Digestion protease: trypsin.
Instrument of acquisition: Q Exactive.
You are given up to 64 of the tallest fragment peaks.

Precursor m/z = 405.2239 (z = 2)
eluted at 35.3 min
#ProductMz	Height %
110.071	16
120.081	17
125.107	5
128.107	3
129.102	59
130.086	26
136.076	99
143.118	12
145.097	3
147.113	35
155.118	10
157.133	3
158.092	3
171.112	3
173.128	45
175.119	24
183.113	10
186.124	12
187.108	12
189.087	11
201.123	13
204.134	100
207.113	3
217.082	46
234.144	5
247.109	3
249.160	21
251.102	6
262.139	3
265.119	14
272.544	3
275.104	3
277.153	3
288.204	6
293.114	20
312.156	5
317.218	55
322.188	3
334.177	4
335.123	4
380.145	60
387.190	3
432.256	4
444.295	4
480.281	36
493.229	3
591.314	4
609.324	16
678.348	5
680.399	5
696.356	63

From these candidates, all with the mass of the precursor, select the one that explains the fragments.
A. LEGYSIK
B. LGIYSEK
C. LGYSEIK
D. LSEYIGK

Which one? D, LSEYIGK.

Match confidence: high, 99%
Fragment annotation: 129.102 [y1-H2O] | 130.086 [y1-NH3] | 136.076 [imm. Y] | 143.118 [internal IG-CO] | 147.113 [y1] | 171.112 [internal IG] | 173.128 [a2] | 183.113 [b2-H2O] | 186.124 [y2-H2O] | 187.108 [y2-NH3] | 189.087 [internal SE-CO] | 201.123 [b2] | 204.134 [y2] | 217.082 [internal SE] | 249.160 [internal YI-CO] | 265.119 [internal EY-CO] | 275.104 [internal EY-H2O] | 277.153 [internal YI] | 293.114 [internal EY] | 312.156 [b3-H2O] | 317.218 [y3] | 334.177 [internal YIG] | 380.145 [internal SEY] | 480.281 [y4] | 493.229 [b4] | 591.314 [y5-H2O] | 609.324 [y5] | 678.348 [y6-H2O] | 696.356 [y6]